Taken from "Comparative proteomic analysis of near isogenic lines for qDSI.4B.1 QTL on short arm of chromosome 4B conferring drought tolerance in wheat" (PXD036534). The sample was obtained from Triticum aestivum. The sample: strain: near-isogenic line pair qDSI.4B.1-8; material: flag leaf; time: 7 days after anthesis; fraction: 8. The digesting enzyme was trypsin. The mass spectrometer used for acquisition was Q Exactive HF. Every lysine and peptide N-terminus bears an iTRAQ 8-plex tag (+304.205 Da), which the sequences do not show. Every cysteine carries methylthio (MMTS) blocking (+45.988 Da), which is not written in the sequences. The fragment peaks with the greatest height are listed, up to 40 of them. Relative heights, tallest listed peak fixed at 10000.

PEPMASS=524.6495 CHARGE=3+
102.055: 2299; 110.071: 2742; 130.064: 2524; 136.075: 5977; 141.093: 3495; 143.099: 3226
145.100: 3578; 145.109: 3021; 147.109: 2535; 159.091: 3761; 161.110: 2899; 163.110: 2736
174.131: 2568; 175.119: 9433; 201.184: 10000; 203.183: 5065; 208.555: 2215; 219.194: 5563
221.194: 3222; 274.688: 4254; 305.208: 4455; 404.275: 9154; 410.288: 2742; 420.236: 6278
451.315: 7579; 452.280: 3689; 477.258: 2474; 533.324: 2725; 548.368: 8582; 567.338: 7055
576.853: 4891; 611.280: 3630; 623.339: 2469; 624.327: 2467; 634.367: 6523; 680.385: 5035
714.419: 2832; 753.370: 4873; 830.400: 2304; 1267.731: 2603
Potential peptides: {"DGFELVKR": "99%"}
PTMs: only the fixed ones
Formula: C57[13C]14H118N18[15N]2O19
Share of listed intensity explained: 20%
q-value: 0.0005
Measured neutral mass: 1570.927 Da
Residues the ladder does not order: L5-K7
Matched peaks:
y1 175.119
y4++ 410.288
y7++ 576.853
b1 420.236
b2 477.258
b3 624.327
b4 753.370
imm(E) 102.055